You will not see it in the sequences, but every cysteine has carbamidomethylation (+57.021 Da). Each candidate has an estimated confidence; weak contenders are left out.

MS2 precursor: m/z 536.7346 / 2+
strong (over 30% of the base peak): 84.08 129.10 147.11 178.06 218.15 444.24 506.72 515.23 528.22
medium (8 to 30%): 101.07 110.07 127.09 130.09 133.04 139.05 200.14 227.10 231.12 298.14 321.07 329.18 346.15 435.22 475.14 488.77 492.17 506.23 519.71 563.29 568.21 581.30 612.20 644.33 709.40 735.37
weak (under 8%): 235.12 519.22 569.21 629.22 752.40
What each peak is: {"218.15": "y2", "444.24": "y4", "129.10": "y1-18", "84.08": "Imm-K-17", "147.11": "y1", "528.22": "prec-17(2+)", "581.30": "y5", "133.04": "Imm-C(cam)", "110.07": "Imm-H", "130.09": "y1-17", "492.17": "b3", "298.14": "internal-PEA", "612.20": "b4-17", "200.14": "y2-18", "563.29": "y5-18", "227.10": "internal-PE", "709.40": "y6", "475.14": "b3-17", "435.22": "y7(2+)", "329.18": "y3-18", "629.22": "b4", "235.12": "internal-HP"}
Top candidate: (+43.01)-CCKHPEAK, very likely
Mods: carbamylation on the N-terminus
Error: -4.0 ppm
Explained intensity: 63%
Cleavages seen: 6 of 7
Source protein: Albumin (ALB, P02768)
Residues: 461-468
Protein's organism: Homo sapiens
Order not shown by the fragments: P5-E6

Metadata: Organism of origin: Homo sapiens. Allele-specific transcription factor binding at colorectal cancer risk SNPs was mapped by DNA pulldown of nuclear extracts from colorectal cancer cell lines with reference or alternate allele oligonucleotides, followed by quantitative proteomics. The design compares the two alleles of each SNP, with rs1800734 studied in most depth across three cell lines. Sample conditions: strain: LoVo. The peptides come from proteins digested with trypsin. Peptides were fragmented with HCD.